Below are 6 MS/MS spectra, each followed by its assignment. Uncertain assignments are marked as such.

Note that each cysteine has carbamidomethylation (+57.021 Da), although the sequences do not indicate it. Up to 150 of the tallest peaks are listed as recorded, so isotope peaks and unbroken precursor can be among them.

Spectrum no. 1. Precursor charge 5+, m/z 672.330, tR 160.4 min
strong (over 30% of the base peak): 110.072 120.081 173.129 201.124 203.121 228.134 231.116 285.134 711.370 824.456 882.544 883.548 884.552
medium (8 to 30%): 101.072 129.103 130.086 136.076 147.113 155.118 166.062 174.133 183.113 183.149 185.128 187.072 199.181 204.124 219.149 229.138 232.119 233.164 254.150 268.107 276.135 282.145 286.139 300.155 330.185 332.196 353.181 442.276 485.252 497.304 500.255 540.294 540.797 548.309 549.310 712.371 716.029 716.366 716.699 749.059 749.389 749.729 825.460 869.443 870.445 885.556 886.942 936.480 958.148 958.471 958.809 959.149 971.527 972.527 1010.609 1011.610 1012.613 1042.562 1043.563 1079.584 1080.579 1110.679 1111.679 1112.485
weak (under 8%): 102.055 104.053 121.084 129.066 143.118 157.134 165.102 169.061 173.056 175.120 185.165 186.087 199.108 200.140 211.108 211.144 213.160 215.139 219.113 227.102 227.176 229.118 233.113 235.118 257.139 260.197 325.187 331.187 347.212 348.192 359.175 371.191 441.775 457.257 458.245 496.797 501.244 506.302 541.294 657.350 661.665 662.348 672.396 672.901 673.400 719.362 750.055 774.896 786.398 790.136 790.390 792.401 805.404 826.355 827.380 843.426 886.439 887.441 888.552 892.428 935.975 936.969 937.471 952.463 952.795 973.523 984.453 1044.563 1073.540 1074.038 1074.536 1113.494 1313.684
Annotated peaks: 101.07 imm Q, 102.06 imm E, 104.05 imm M, 110.07 imm H, 120.08 imm F, 121.08 imm F isotope, 129.10 y1-H2O, 130.09 y1-NH3, 136.08 imm Y, 147.11 y1, 173.13 a2, 174.13 a2 isotope, 183.11 b2-H2O, 201.12 b2, 260.20 y2, 330.19 b3-H2O, 348.19 b3, 457.26 a4, 485.25 b4, 540.29 y9++, 540.80 y9++ isotope, 541.29 y9++ 2nd isotope, 657.35 y11++, 716.03 y18+++, 716.37 y18+++ isotope, 716.70 y18+++ 2nd isotope, 749.06 y19+++, 749.39 y19+++ isotope, 749.73 y19+++ 2nd isotope, 869.44 y7, 870.45 y7 isotope, 886.44 y15++, 886.94 y15++ isotope, 887.44 y15++ 2nd isotope, 935.98 y16++, 936.48 y16++ isotope, 958.15 y25+++, 984.45 b9, 1073.54 y18++, 1074.04 y18++ isotope, 1074.54 y18++ 2nd isotope, 1079.58 y9, 1080.58 y9 isotope, 1112.49 b10, 1113.49 b10 isotope, 1313.68 y11
Rank 1: SLFHPEDTGQVFQVSHSFPHPLYDMSLLK selected as M+1
Probability: 0.40
Alternative assignments: SLFHPEDTGQ(+0.98)VFQVSHSFPHPLYDMSLLK, probability 0.35; SLFHPEDTGQVFQ(+0.98)VSHSFPHPLYDMSLLK, probability 0.15

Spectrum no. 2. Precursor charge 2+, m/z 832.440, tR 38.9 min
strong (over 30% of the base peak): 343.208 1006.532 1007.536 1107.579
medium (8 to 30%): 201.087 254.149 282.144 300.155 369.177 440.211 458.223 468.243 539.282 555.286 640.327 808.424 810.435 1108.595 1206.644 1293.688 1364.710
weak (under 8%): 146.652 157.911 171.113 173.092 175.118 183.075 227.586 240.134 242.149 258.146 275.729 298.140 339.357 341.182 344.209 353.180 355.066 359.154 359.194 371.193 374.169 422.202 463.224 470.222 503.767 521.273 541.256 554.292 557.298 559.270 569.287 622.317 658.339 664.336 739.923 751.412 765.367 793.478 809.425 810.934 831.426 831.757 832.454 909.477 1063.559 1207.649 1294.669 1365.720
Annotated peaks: 171.11 internal AV, 173.09 a2, 175.12 y1, 183.08 b2-H2O, 201.09 b2, 240.13 internal VAS-H2O, 242.15 internal AVA, 254.15 internal GPV, 258.15 internal VAS, 282.14 b3-H2O, 300.16 b3, 343.21 y3, 344.21 y3 isotope, 353.18 b4-H2O, 359.19 internal ASVT, 371.19 b4, 440.21 b5-H2O, 458.22 b5, 503.77 y10++, 539.28 b6-H2O, 554.29 y11++, 555.29 y5, 557.30 b6, 640.33 b7-H2O, 658.34 b7, 751.41 y7, 808.42 y8, 809.43 y8 isotope, 909.48 y9, 1006.53 y10, 1007.54 y10 isotope, 1107.58 y11, 1206.64 b13, 1207.65 b13 isotope, 1293.69 y13, 1364.71 y14, 1365.72 y14 isotope
Rank 1: EAVASVTPTGPVPDPAR
Probability: 0.99
Explained intensity: 79%

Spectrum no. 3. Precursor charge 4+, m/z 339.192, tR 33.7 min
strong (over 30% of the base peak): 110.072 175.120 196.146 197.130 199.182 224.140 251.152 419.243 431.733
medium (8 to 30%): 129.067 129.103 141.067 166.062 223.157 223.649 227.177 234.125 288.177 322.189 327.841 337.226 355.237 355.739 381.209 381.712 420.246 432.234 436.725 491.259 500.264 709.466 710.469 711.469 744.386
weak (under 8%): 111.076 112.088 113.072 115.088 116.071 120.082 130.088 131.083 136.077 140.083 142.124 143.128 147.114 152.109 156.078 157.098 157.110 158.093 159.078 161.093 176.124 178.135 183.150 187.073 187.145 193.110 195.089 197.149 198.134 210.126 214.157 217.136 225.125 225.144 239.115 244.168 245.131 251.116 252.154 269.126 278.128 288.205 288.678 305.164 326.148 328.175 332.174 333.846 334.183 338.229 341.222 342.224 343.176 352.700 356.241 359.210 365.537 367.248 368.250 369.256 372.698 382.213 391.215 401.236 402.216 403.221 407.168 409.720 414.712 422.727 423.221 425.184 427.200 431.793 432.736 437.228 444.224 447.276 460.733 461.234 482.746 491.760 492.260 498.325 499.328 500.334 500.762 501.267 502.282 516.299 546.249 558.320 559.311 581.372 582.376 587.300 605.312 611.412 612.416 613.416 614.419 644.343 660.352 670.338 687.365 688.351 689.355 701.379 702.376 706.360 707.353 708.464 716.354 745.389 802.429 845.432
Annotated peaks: 110.07 imm H, 111.08 imm H isotope, 112.09 imm R-NH3, 120.08 imm F, 131.08 internal TG-CO, 141.07 internal TG-H2O, 157.11 y1-H2O, 158.09 y1-NH3, 159.08 internal TG, 175.12 y1, 176.12 y1 isotope, 187.07 internal GE, 199.18 internal LL-CO, 210.13 y3++, 214.16 a2, 217.14 internal PF-CO, 223.16 internal LH-CO, 224.14 b2-H2O, 225.13 b2-NH3, 225.14 b2-H2O isotope, 227.18 internal LL, 239.12 internal HT, 245.13 internal PF, 251.15 internal LH, 252.15 internal LH isotope, 288.18 y4++, 288.68 y4++ isotope, 305.16 y2-NH3, 322.19 y2, 333.85 y8+++, 334.18 y8+++ isotope, 337.23 b3-H2O, 338.23 b3-H2O isotope, 343.18 internal GER, 352.70 y5++, 355.24 b3, 372.70 y6-NH3++, 381.21 y6++, 381.71 y6++ isotope, 382.21 y6++ 2nd isotope, 402.22 y3-NH3, 403.22 y3-NH3 isotope, 419.24 y3, 420.25 y3 isotope, 422.73 y7-H2O++, 423.22 y7-NH3++, 425.18 internal HTGE, 431.73 y7++, 432.23 y7++ isotope, 432.74 y7++ 2nd isotope, 444.22 internal TGER, 491.26 y8-H2O++, 491.76 y8-H2O++ isotope, 492.26 y8-H2O++ 2nd isotope, 500.26 y8++, 500.76 y8++ isotope, 501.27 y8++ 2nd isotope, 558.32 y4-NH3, 687.37 y5-NH3, 744.39 y6-NH3, 745.39 y6-NH3 isotope, 845.43 y7-NH3
Rank 1: QLLHTGERPFR
Probability: 0.99
Explained intensity: 60%

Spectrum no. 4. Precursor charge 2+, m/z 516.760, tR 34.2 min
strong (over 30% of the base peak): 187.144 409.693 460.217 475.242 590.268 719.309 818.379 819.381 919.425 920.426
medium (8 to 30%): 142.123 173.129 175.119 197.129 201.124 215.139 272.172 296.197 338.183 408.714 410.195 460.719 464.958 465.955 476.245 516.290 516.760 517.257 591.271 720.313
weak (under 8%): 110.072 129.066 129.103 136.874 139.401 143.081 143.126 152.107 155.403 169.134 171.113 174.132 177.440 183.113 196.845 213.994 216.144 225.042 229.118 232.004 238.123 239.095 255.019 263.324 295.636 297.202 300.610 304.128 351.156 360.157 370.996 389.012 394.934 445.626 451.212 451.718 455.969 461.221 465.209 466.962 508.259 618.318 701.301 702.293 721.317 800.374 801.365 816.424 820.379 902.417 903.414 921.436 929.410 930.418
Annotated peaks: 110.07 imm H, 173.13 internal TV-CO, 174.13 internal TV-CO isotope, 175.12 y1, 183.11 internal TV-H2O, 187.14 a2, 197.13 b2-H2O, 201.12 internal TV, 215.14 b2, 216.14 b2 isotope, 229.12 internal VE, 295.64 y4++, 296.20 b3-H2O, 297.20 b3-H2O isotope, 338.18 y2, 351.16 y5-H2O++, 360.16 y5++, 409.69 y6++, 410.20 y6++ isotope, 451.21 y7-H2O++, 451.72 y7-H2O++ isotope, 460.22 y7++, 460.72 y7++ isotope, 461.22 y7++ 2nd isotope, 475.24 y3, 476.25 y3 isotope, 516.76 parent++, 517.26 parent++ isotope, 590.27 y4, 591.27 y4 isotope, 701.30 y5-H2O, 719.31 y5, 720.31 y5 isotope, 721.32 y5 2nd isotope, 800.37 y6-H2O, 818.38 y6, 819.38 y6 isotope, 820.38 y6 2nd isotope, 919.43 y7, 920.43 y7 isotope, 921.44 y7 2nd isotope
Rank 1: ITVEDHYR
Probability: 0.99
Explained intensity: 82%

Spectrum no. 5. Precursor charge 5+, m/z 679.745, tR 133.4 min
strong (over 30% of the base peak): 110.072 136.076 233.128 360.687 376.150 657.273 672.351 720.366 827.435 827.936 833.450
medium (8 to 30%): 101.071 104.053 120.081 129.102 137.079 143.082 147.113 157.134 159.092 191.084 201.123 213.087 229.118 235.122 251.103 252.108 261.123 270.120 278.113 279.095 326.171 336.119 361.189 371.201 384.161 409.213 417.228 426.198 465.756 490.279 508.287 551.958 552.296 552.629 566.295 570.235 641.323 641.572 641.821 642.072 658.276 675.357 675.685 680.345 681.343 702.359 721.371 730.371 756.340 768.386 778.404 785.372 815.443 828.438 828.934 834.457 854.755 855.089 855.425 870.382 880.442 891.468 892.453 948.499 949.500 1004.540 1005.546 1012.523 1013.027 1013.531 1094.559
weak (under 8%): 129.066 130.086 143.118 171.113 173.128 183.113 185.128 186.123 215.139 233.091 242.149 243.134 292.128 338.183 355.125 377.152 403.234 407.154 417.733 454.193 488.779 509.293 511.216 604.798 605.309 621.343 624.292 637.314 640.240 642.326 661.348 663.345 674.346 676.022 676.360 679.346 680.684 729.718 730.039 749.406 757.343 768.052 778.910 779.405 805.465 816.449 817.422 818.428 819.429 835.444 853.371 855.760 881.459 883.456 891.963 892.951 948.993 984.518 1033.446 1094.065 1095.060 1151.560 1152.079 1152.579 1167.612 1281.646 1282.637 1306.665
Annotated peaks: 101.07 imm Q, 104.05 imm M, 110.07 imm H, 129.07 internal GA, 129.10 y1-H2O, 130.09 y1-NH3, 136.08 imm Y, 137.08 imm Y isotope, 143.12 a1, 147.11 y1, 157.13 internal AL-CO, 171.11 b1, 173.13 internal SL-CO, 183.11 internal SL-H2O, 185.13 internal AL, 201.12 internal SL, 213.09 internal PD, 215.14 internal LE-CO, 229.12 internal DL, 233.13 internal PY-CO, 242.15 internal QI, 243.13 internal LE, 251.10 internal YD-CO, 252.11 internal YD-CO isotope, 261.12 internal PY, 279.10 internal YD, 292.13 internal YGA, 326.17 internal LPD, 336.12 internal DYG, 338.18 internal HSL, 360.69 b6++, 361.19 b6++ isotope, 371.20 y3, 376.15 internal PYD, 377.15 internal PYD isotope, 407.15 internal DYGA, 417.23 b7++, 417.73 b7++ isotope, 465.76 b8++, 490.28 b4-H2O, 508.29 b4, 509.29 b4 isotope, 551.96 y14+++, 552.30 y14+++ isotope, 552.63 y14+++ 2nd isotope, 604.80 b10++, 621.34 y5, 675.36 y18+++, 675.69 y18+++ isotope, 676.02 y18+++ 2nd isotope, 676.36 y18+++ 3rd isotope, 702.36 b6-H2O, 720.37 b6, 721.37 b6 isotope, 729.72 y19+++, 749.41 y6, 768.05 y20+++, 768.39 y20+++ isotope, 815.44 b7-H2O, 816.45 b7-H2O isotope, 818.43 y14-H2O++, 827.44 y14++, 827.94 y14++ isotope, 828.44 y14++ 2nd isotope, 828.93 y14++ 3rd isotope, 833.45 b7, 834.46 b7 isotope, 854.76 y22+++, 855.09 y22+++ isotope, 855.43 y22+++ 2nd isotope, 855.76 y22+++ 3rd isotope, 880.44 y7, 883.46 y15-NH3++, 892.45 y23+++, 948.50 y16++, 948.99 y16++ isotope, 949.50 y16++ 2nd isotope, 1012.52 y18++, 1013.03 y18++ isotope, 1013.53 y18++ 2nd isotope, 1094.07 y19++, 1094.56 y19++ isotope, 1095.06 y19++ 2nd isotope, 1151.56 y20++, 1281.65 y22++, 1306.67 y11
Rank 1: (+42.01)-KHSLPDLPYDYGALEPHINAQIMQLHHSK
Probability: 0.98
Explained intensity: 61%

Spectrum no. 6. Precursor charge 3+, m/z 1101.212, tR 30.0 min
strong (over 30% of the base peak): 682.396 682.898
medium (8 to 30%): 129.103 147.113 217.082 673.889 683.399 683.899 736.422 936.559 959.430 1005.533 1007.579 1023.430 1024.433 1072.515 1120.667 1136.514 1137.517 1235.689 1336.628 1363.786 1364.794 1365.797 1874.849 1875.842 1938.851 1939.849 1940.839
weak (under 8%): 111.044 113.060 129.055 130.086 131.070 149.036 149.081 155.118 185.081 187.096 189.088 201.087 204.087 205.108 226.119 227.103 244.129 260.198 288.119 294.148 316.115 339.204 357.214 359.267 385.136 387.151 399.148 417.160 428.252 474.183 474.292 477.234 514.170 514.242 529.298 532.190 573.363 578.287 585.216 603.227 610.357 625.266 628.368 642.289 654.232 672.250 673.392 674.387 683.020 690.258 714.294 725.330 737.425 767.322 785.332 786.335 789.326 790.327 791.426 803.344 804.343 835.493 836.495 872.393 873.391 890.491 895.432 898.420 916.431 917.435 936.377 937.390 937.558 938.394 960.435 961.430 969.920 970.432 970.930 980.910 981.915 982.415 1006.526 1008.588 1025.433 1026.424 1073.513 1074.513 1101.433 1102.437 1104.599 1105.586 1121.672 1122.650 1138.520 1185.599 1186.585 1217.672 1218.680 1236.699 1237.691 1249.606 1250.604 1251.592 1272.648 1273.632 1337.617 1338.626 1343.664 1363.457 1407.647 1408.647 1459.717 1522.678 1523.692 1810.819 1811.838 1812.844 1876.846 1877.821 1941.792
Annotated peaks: 129.10 y1-H2O, 130.09 y1-NH3, 147.11 y1, 226.12 internal PQ, 227.10 internal EP, 244.13 internal KD, 260.20 y2, 357.21 internal KDL, 359.27 y3, 428.25 internal KDLA, 474.29 y4, 477.23 internal VYVD, 573.36 y5, 673.39 y12-H2O++, 673.89 y12-NH3++, 674.39 y12-NH3++ isotope, 682.40 y12++, 682.90 y12++ isotope, 683.40 y12++ 2nd isotope, 683.90 y12++ 3rd isotope, 736.42 y6, 737.43 y6 isotope, 835.49 y7, 836.50 y7 isotope, 1007.58 y9, 1008.59 y9 isotope, 1120.67 y10, 1121.67 y10 isotope, 1217.67 y11-H2O, 1218.68 y11-H2O isotope, 1235.69 y11, 1236.70 y11 isotope, 1363.79 y12, 1364.79 y12 isotope, 1365.80 y12 2nd isotope
Rank 1: (+42.01)-FWQQDEPPQSPWDRVKDLATVYVDVLK
Probability: 0.90
Explained intensity: 45%

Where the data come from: Sampled organism(s): Homo sapiens. The fragmentation method was HCD.